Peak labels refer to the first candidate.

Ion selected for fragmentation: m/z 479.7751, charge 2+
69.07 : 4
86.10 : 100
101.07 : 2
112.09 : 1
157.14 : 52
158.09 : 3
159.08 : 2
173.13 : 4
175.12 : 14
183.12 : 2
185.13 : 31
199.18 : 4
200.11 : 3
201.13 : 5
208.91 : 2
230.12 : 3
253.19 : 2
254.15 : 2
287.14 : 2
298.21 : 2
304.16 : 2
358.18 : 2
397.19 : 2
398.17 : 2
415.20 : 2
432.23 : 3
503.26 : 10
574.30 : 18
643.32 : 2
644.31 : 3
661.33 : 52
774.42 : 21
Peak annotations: none made
Call: not identified
Measured neutral mass: 957.536 Da

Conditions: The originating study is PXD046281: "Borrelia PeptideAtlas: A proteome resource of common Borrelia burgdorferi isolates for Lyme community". The specimen is from Borreliella burgdorferi. Conditions of this sample: strain: B31; time: stationary phase; method: Q Exactive.